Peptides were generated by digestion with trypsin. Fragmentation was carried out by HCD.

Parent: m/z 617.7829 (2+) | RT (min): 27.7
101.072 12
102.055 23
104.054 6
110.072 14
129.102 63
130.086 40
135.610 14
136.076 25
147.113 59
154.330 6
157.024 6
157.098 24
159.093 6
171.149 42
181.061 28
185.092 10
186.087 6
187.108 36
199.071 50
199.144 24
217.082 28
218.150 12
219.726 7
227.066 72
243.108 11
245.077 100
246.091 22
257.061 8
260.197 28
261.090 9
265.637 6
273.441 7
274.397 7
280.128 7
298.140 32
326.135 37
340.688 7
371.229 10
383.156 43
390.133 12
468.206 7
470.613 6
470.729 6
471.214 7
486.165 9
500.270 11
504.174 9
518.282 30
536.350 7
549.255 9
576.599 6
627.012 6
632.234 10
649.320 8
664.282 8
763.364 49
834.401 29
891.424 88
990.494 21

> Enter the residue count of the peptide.
The peptide has 11 residues.

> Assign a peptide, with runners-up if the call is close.
EDVGANMEEIK - 99%

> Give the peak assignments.
102.055 is a1, 104.054 is Imm-M, 129.102 is y1-18, 130.086 is y1-17, 147.113 is y1, 157.098 is internal VG, 186.087 is internal AN, 217.082 is a2, 227.066 is b2-18, 243.108 is internal GAN, 245.077 is b2, 246.091 is internal NM, 260.197 is y2, 261.090 is internal ME, 326.135 is b3-18, 371.229 is y3-18, 383.156 is b4-18, 390.133 is internal MEE, 500.270 is y4-18, 504.174 is internal NMEE, 518.282 is y4, 649.320 is y5, 763.364 is y6, 834.401 is y7, 891.424 is y8, 990.494 is y9